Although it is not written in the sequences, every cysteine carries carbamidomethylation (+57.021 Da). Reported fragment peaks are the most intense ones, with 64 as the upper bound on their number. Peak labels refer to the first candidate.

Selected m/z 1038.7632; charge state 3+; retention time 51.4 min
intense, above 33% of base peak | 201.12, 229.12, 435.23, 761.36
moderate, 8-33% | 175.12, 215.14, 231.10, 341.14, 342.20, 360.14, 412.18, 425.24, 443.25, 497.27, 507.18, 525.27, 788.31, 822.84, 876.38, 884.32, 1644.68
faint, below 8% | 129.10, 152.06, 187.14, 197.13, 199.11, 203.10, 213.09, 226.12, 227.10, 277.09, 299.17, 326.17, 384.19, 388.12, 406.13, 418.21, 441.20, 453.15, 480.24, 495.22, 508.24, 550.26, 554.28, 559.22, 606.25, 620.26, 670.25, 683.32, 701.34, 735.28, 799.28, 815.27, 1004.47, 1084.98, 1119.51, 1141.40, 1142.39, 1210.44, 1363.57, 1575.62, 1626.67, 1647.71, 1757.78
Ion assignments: y1 (175.12); internal IT-CO (187.14); internal IT-H2O (197.13); internal PE-CO (199.11); a2 (201.12); internal TE-CO (203.10); internal DP (213.09); internal IT (215.14); internal PE (227.10); b2 (229.12); internal TE (231.10); internal EM[+15.9949] (277.09); internal NAL (299.17); internal PEN (341.14); b3 (342.20); internal TEE (360.14); internal EEM[+15.9949]-H2O (388.12); internal EEM[+15.9949] (406.13); internal PENA (412.18); y3-NH3 (418.21); b4-H2O (425.24); y3 (435.23); b4 (443.25); internal TEEM[+15.9949] (507.18); y4 (550.26); b5-H2O (554.28); b6-H2O (683.32); b6 (701.34); y6 (761.36); y14-H3PO4 2+ (822.84); y7 (876.38); y8 (1004.47); y19-H3PO4 2+ (1084.98); y9 (1119.51); y11 (1363.57); y14-H3PO4 (1644.68)
Match: DIITEEM[+15.9949]PENALPS[+79.9663]DEDDKDPNDPYR - 0.99
Modified residues: oxidation on M7 and phosphorylation on S14
Chemical formula: C126H193N32O56PS
Monoisotopic mass: 3113.2697 Da
Error: -0.6 ppm
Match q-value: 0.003
Protein: AP-3 complex subunit delta-1 (Ap3d1, O54774)
Residues: 771-796
Organism: Mus musculus
Cleavage: one end was not made by the enzyme
Order not shown by the fragments: D1-I2, M7-D15, E16-D17, P21-N22, P24-Y25

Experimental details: The material is from Mus musculus. The study tests whether the sulforaphane complex SFX-01 inhibits hyperactive Shp2 in a Ptpn11 D61G mouse model of Noonan syndrome. For phosphoproteomics, CD11b+ myeloid bone marrow cells from wild-type or Ptpn11 D61G heterozygous mice were treated with PBS or 10 µM SFX-01 for 2 h, and their phosphopeptides were profiled. Sample conditions: material: CD11b+ myeloid bone marrow cells; genotype: Ptpn11 D61G heterozygous; time: 2 h; medium: serum-free medium; extract: TiO2-enriched phosphopeptides. Enzymatic digestion was performed using trypsin. The data come from Q Exactive.